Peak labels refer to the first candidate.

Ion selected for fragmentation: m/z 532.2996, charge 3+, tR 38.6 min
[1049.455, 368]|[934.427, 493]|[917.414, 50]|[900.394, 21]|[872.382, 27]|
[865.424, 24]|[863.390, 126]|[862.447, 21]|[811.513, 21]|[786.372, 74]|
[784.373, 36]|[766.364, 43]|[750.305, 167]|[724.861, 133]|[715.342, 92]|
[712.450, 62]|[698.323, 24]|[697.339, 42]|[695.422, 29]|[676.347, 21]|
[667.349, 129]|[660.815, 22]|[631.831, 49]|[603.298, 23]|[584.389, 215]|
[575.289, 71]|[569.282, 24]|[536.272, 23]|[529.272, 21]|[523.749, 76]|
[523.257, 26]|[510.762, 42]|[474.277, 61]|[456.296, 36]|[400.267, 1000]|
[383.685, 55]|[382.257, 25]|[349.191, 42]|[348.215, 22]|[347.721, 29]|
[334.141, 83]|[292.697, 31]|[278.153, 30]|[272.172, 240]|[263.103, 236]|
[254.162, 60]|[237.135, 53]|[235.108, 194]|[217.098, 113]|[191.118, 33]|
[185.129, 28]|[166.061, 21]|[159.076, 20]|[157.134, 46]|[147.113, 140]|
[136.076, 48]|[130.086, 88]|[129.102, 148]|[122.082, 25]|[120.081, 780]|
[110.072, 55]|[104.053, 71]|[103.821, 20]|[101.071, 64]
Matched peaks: immonium F at 120.081 | y5 at 584.389 | y1-H2O at 129.102 | y1 at 147.113 | y1-NH3 at 130.086 | immonium Q at 101.071 | y6 at 712.450 | b7-H2O 2+ at 383.685 | immonium H at 110.072 | b2 at 237.135 | b7-H2O at 766.364 | b6 at 697.339 | b7 at 784.373 | y5 2+ at 292.697 | y6-NH3 at 695.422 | b5 at 569.282 | b8-H2O at 865.424 | y6-NH3 2+ at 348.215 | y7 at 811.513
Proposed sequence: VHFANQSVQPLARK
Probability correct: 0.99
Next best: none found
Precursor mass error: +1.9 ppm; Organism: Mus musculus; Precursor neutral mass: 1593.877 Da

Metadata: The material is from Mus musculus. Recorded for this sample: strain: C57BL/10J; extract: SDS lysate, MED FASP LysC and trypsin digest. Enzyme: trypsin. The peptide ions were fragmented by HCD; the mass spectrometer was Q Exactive HF.